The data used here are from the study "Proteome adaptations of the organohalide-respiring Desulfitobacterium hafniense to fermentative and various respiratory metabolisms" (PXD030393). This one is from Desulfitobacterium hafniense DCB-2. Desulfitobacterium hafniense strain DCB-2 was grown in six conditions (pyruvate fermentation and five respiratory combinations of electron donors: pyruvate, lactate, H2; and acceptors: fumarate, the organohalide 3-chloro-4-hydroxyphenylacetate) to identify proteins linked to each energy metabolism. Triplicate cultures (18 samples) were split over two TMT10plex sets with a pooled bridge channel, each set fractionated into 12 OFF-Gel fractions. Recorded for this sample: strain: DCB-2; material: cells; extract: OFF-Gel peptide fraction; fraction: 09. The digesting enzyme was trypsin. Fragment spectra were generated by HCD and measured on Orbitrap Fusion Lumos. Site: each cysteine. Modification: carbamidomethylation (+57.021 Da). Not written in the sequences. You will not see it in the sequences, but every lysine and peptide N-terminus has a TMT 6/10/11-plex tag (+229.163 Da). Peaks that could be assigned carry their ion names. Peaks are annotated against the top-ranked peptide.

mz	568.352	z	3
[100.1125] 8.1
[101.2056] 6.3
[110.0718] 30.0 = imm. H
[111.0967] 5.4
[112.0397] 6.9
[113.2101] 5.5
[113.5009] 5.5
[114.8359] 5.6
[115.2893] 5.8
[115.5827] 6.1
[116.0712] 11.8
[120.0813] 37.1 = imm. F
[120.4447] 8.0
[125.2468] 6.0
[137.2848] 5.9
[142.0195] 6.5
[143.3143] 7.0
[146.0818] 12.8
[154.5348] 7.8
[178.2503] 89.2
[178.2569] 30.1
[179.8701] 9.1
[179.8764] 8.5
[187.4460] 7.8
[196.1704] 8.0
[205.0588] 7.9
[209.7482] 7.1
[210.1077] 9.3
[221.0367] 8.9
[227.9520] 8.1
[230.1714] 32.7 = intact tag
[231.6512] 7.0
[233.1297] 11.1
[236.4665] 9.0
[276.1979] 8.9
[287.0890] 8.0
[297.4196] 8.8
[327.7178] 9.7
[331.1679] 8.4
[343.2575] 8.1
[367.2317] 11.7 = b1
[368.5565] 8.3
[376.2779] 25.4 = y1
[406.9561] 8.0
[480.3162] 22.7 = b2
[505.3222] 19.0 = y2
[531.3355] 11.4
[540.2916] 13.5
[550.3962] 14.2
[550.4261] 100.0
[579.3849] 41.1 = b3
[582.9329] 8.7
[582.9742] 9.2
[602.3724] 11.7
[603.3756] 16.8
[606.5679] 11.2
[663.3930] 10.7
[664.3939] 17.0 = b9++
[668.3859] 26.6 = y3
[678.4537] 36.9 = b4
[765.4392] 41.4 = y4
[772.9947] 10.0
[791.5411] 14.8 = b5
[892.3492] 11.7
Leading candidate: HLVVLFPYEK
Est. probability: 0.99
Elemental formula: C78[13C]8H133N15[15N]2O18; Matched intensity: 36%; Bond coverage: 9 of 9; Source protein: Transcriptional regulator, CdaR (Dhaf_0484, B8FU02); Organism: Desulfitobacterium hafniense; Measured neutral mass: 1702.034 Da; Order not fixed by the main ion series: none